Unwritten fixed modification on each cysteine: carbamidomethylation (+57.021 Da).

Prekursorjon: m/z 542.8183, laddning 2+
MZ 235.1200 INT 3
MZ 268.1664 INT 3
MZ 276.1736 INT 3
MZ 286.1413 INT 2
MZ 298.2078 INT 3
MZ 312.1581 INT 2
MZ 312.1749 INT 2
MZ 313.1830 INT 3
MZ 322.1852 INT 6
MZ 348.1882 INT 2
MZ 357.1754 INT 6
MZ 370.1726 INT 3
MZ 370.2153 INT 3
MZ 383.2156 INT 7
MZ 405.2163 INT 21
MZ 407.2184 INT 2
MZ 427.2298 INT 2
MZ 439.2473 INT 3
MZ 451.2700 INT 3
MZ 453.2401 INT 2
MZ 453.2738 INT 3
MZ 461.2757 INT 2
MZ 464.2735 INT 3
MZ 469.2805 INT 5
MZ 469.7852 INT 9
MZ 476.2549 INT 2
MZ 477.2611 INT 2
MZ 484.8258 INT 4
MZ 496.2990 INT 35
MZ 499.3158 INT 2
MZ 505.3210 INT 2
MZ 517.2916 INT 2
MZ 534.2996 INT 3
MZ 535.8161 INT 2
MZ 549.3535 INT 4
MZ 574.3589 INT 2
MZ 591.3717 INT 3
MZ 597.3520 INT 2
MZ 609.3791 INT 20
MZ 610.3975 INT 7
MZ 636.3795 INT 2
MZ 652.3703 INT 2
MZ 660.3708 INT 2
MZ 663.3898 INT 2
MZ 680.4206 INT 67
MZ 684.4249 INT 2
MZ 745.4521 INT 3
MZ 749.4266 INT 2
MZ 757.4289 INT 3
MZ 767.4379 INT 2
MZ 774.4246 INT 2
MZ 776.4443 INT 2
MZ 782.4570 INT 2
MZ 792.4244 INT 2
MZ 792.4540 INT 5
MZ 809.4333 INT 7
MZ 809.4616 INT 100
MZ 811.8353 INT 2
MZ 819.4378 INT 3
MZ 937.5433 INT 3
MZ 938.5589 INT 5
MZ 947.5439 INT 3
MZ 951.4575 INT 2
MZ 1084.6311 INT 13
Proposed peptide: FKEAILAHR (99%)
Modified residues: none; Chemical formula: C50H81N15O12; Matched intensity: 67%; Bonds covered: 7 of 8; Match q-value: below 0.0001; Source protein: Penicillin-binding protein 1A (pbpY, A0A0H3C958); Species: Caulobacter vibrioides; Observed mass: 1083.622 Da; Stretches of unproven order: H8-R9
Identified fragments:
  809.4616 y7
  680.4206 y6
  496.2990 y4
  405.2163 b3
  609.3791 y5
  1084.6311 precursor
  383.2156 y3
  322.1852 LAH internal
  469.2805 y8²⁺
  937.5433 y8
  276.1736 b2
  534.2996 precursor-NH3²⁺
  663.3898 y6-NH3
  476.2549 b4
  312.1749 y2
  792.4244 y7-NH3

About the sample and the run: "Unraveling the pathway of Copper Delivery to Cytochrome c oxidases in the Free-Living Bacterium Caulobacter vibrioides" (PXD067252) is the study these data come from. Species of origin: Caulobacter vibrioides NA1000. Sample conditions: strain: NA1000; material: whole cells. The protease here was trypsin. Instrument = timsTOF Pro.